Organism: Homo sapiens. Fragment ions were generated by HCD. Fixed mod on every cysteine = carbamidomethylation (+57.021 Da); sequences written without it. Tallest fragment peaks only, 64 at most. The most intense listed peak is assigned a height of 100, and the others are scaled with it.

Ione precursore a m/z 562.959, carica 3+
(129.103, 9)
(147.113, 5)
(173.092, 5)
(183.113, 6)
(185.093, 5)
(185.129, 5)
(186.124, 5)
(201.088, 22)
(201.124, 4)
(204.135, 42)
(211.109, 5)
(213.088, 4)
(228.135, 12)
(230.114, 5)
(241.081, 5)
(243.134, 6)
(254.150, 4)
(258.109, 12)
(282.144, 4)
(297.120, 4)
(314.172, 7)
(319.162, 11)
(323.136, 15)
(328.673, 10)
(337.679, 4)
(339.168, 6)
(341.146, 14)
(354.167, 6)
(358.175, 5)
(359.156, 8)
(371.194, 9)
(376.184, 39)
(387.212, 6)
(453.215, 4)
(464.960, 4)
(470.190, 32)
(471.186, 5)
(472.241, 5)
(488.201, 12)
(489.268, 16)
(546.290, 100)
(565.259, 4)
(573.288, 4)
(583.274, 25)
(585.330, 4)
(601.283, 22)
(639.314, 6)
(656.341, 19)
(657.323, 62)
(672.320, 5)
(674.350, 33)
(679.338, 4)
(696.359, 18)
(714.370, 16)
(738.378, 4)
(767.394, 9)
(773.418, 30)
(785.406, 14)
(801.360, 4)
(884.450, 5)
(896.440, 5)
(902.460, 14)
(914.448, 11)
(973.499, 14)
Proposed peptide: ETQELLAEVQGLGDGK
Estimated probability: 0.99
PTMs: none | Monoisotopic mass: 1685.8472 Da | Bonds covered: 13 of 15 | Measured neutral mass: 1685.855 Da
Assigned peaks:
(129.103, 9) y1-H2O
(147.113, 5) y1
(173.092, 5) internal-AE-CO
(183.113, 6) n/a
(185.093, 5) n/a
(185.129, 5) internal-LA
(186.124, 5) y2-H2O
(201.088, 22) internal-AE
(201.124, 4) n/a
(204.135, 42) y2
(211.109, 5) n/a
(213.088, 4) b2-H2O
(228.135, 12) internal-VQ
(230.114, 5) internal-TQ
(241.081, 5) n/a
(243.134, 6) internal-EL
(254.150, 4) n/a
(258.109, 12) internal-QE
(282.144, 4) n/a
(297.120, 4) n/a
(314.172, 7) internal-LAE
(319.162, 11) y3
(323.136, 15) n/a
(328.673, 10) y7-H2O^2
(337.679, 4) y7^2
(339.168, 6) n/a
(341.146, 14) b3-H2O
(354.167, 6) n/a
(358.175, 5) y4-H2O
(359.156, 8) b3
(371.194, 9) internal-QEL
(376.184, 39) y4
(387.212, 6) y8^2
(453.215, 4) n/a
(464.960, 4) n/a
(470.190, 32) b4-H2O
(471.186, 5) n/a
(472.241, 5) y5-NH3
(488.201, 12) b4
(489.268, 16) y5
(546.290, 100) y6
(565.259, 4) n/a
(573.288, 4) a5
(583.274, 25) b5-H2O
(585.330, 4) n/a
(601.283, 22) b5
(639.314, 6) n/a
(656.341, 19) y7-H2O
(657.323, 62) y7-NH3
(672.320, 5) n/a
(674.350, 33) y7
(679.338, 4) n/a
(696.359, 18) b6-H2O
(714.370, 16) b6
(738.378, 4) n/a
(767.394, 9) b7-H2O
(773.418, 30) y8
(785.406, 14) b7
(801.360, 4) n/a
(884.450, 5) y9-H2O
(896.440, 5) b8-H2O
(902.460, 14) y9
(914.448, 11) b8
(973.499, 14) y10